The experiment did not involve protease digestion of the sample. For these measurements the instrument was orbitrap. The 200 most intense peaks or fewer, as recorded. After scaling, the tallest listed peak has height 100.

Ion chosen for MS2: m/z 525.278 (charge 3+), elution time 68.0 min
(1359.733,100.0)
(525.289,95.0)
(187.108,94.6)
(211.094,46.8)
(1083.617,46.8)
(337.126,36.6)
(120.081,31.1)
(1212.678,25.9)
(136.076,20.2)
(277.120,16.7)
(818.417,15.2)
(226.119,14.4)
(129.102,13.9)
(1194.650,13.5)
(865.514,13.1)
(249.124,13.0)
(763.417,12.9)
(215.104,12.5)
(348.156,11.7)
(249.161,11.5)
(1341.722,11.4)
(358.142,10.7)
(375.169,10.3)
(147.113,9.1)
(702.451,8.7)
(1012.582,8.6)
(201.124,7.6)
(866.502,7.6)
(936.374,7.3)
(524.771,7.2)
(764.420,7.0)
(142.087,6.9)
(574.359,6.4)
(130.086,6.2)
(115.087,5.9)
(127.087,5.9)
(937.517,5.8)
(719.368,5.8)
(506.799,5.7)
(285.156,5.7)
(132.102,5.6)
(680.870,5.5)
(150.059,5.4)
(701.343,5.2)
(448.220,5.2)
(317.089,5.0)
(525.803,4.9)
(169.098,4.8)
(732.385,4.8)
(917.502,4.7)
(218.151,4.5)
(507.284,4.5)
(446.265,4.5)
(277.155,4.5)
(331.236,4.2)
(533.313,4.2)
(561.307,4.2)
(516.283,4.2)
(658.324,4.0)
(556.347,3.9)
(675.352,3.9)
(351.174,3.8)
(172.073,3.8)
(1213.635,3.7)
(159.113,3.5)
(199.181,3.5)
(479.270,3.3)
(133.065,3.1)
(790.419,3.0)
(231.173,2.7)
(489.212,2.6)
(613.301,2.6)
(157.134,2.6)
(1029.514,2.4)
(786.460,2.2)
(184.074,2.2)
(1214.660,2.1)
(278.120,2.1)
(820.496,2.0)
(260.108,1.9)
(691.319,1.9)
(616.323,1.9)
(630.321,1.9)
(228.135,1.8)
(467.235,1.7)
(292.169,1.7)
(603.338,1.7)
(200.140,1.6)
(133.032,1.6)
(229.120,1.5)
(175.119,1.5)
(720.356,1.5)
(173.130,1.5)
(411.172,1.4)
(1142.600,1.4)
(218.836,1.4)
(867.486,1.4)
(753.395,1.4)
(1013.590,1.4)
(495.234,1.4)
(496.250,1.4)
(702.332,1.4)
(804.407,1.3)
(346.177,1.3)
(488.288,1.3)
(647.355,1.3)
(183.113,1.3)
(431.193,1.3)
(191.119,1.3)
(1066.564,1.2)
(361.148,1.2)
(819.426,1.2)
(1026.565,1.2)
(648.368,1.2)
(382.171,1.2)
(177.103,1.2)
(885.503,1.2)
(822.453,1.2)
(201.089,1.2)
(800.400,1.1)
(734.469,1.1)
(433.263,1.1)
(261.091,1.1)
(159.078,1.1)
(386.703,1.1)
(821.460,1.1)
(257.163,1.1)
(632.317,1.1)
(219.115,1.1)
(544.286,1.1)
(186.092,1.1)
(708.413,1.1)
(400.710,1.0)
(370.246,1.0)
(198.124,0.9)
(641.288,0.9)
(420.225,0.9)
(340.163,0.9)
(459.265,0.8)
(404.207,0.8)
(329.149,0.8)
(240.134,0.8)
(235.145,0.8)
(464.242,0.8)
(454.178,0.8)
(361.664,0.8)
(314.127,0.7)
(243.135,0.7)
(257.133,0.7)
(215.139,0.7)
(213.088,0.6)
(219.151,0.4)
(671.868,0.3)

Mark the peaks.
F immonium 120.081 | y1-H2O 129.102 | y1-NH3 130.086 | Y immonium 136.076 | y1 147.113 | a2 187.108 | int(AF-CO) 191.119 | y2-H2O 200.140 | int(EA) 201.089 | y2-NH3 201.124 | b2 215.104 | y2 218.151 | int(AF) 219.115 | int(DL) 229.120 | int(FE-CO) 249.124 | int(FE) 277.120 | int(FE) 13C 278.120 | int(YK) 292.169 | y3 331.236 | int(FEA) 348.156 | y7^2 433.263 | y4 446.265 | y8^2 506.799 | y9-H2O^2 533.313 | y5-H2O 556.347 | y5 574.359 | b10-H2O^2 613.301 | y11-NH3^2 671.868 | b6-H2O 691.319 | y6 702.451 | y7 865.514 | y8 1012.582 | y8 13C 1013.590 | y9 1083.617 | y10-H2O 1194.650 | y10 1212.678 | y11-H2O 1341.722 | y11 1359.733

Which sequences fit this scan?
DVFEAFYKKDLAK, fairly high

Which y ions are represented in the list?
y1, y2, y3, y4, y5, y6, y7, y8, y9, y10 and y11.